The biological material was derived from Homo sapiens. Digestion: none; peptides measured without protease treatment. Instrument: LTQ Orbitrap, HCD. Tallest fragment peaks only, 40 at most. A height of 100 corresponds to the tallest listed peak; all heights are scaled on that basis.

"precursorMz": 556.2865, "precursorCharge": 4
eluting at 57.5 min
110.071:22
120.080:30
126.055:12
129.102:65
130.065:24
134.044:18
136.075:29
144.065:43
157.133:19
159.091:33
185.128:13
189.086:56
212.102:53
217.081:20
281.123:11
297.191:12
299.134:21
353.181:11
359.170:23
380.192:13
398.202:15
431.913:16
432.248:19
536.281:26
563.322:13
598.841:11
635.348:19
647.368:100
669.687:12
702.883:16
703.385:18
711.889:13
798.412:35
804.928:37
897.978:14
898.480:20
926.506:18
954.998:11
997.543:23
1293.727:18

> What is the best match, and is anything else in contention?
- DTPNSVWEPAKAKYVFRDV	secure, 99%

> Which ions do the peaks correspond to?
  536.281 y4
  635.348 y5
  798.412 y6
  926.506 y7
  997.543 y8
  563.322 y9²⁺
  598.841 y10²⁺
  1293.727 y11
  647.368 y11²⁺
  431.913 y11³⁺
  711.889 y12²⁺
  804.928 y13²⁺
  897.978 y15²⁺
  954.998 y16²⁺
  217.081 b2
  702.883 y12-H2O²⁺
  189.086 a2
  212.102 int(PN)
  281.123 int(PNS-H2O)
  297.191 int(PAK)
  299.134 int(PNS)
  398.202 int(PNSV)
  120.080 imm. F
  136.075 imm. Y
  159.091 imm. W
  432.248 y11³⁺ 13C
  703.385 y12-H2O²⁺ 13C
  898.480 y15²⁺ 13C

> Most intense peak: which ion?
The ion at m/z 647.368 is y11²⁺, corresponding to the last 11 residues (PAKAKYVFRDV), charge 2+.